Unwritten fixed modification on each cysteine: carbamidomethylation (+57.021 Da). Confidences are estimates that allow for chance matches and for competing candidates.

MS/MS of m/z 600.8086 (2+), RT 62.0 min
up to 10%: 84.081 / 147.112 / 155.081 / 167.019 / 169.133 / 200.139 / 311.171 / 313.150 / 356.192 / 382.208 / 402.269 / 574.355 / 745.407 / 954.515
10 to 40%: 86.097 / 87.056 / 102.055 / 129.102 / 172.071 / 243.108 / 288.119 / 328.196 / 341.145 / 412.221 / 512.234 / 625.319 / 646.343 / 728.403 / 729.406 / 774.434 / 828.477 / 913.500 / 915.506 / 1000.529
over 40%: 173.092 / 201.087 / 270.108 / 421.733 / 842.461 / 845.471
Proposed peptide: AESAPVEDALAK (0.99)
PTMs: none
Chemical formula: C51H85N13O20
Mass error: -0.6 ppm
Bonds covered: 7 of 11
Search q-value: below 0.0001
Precursor neutral mass: 1199.603 Da
Residues whose order the peaks leave open: A1-E2, E7-D8, A9-A11
Matched peaks: 84.081 imm K-NH3, 86.097 imm L/I, 102.055 imm E, 129.102 y1-H2O, 147.112 y1, 173.092 a2, 200.139 y2-H2O, 201.087 b2, 270.108 b3-H2O, 288.119 b3, 341.145 b4-H2O, 402.269 y4, 421.733 y8^2+, 512.234 int. PVEDA, 625.319 int. PVEDAL, 646.343 y6, 745.407 y7, 842.461 y8, 913.500 y9, 1000.529 y10

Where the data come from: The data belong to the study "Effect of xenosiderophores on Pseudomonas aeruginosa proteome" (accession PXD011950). The sample was sourced from Pseudomonas aeruginosa PAO1. Experimental condition: strain: PAO1; material: cell lysate; medium: iron-starvation medium. Cleavage enzyme: trypsin. Note that the instrument was Q Exactive.